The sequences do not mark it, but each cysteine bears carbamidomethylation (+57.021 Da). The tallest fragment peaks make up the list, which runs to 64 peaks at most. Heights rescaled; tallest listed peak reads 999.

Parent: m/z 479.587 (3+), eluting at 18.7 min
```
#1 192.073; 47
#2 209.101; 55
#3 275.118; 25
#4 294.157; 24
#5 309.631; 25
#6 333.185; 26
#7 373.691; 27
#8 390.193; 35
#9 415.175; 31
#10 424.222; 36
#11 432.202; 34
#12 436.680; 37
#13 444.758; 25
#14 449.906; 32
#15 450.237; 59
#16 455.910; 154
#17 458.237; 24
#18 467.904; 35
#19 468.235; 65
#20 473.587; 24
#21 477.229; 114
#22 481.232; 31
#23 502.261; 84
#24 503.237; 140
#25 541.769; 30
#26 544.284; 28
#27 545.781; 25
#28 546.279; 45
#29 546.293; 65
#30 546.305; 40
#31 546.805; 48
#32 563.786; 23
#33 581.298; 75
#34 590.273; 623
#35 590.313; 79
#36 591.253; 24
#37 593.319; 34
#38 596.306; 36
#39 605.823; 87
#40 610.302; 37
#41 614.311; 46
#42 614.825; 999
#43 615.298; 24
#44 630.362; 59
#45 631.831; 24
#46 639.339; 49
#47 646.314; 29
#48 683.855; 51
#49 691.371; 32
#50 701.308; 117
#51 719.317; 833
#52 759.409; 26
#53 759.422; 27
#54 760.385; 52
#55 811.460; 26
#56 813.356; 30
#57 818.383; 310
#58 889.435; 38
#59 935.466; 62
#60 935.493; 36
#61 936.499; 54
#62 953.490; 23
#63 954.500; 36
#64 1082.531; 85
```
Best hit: AHHRPFTLSGGEK
Assignment confidence: 99%
Modifications: none
Molecular formula: C63H97N21O18
Calculated mass: 1435.7320 Da
Bond coverage: 8 of 12
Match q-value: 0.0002
Residues whose order the peaks leave open: A1-H2, P5-F6, E12-K13
Peaks accounted for: 209.101 b2, 373.691 b6^2, 390.193 y4, 424.222 b7^2, 473.587 p-H2O^3, 477.229 y5, 502.261 b4, 544.284 b10-NH3^2, 546.293 y10^2, 581.298 b11^2, 590.313 y6, 605.823 y11-H2O^2, 614.825 y11^2, 691.371 y7, 935.493 y9

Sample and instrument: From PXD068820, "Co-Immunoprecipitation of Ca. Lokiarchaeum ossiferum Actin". The material is from Candidatus Lokiarchaeum ossiferum. Experimental condition: material: formaldehyde-crosslinked cell lysate; treatment: IgG beads (control); extract: immunoprecipitation, on-bead digest. Digestion protease: trypsin. Instrument = timsTOF HT.